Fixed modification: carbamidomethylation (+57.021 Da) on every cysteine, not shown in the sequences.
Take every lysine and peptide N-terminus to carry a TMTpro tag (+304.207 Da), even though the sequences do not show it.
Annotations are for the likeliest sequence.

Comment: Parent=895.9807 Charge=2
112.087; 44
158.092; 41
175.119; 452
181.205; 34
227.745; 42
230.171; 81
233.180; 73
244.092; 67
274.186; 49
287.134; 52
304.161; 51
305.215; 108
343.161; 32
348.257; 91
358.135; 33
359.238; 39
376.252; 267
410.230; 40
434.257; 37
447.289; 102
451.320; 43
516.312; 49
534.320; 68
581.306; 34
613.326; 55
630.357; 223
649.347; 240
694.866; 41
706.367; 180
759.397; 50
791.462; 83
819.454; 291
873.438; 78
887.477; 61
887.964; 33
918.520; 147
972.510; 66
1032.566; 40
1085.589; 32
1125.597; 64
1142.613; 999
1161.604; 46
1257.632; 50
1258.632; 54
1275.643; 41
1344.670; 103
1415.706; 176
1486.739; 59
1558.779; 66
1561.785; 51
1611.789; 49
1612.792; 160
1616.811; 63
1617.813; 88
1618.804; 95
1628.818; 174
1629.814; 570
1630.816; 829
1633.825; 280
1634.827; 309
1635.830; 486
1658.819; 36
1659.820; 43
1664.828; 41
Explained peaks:
- 175.12: y1 +R
- 304.16: y2 +E
- 516.31: y4 +LV
- 630.36: y5 +N
- 759.40: y6 +E
- 873.44: y7 +N
- 972.51: y8 +V
- 1085.59: y9 +I
- 1142.61: y10 +G
- 1257.63: y11 +D
- 1344.67: y12 +S
- 1415.71: y13 +A
- 376.25: b1 +A
- 447.29: b2 +A
- 534.32: b3 +S
- 649.35: b4 +D
- 706.37: b5 +G
- 819.45: b6 +I
- 918.52: b7 +V
- 1032.57: b8 +N
- 1161.60: b9 +E
- 1275.64: b10 +N
- 158.09: y1-NH3
- 287.13: y2-NH3
- 613.33: y5-NH3
- 1125.60: y10-NH3
- 1258.63: b10-NH3
- 348.26: a1
- 887.48: p-NH3 2+
- 244.09: int NE
- 343.16: int VNE
- 358.14: int NEN
- 112.09: imm. R-NH3
- 305.22: cleaved tag
Peptide: AASDGIVNENLVER - firm
Elemental formula: C69[13C]7H128N20[15N]2O27
Calculated monoisotopic mass: 1789.9495 Da
Precursor error: -1.5 ppm
Cleavages seen: 12 of 13
Order taken from the database: L11-V12

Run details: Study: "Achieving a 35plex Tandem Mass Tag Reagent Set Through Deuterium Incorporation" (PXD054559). Organism(s): Homo sapiens. Recorded for this sample: material: cells. The protease used was trypsin. Fragmentation method: HCD.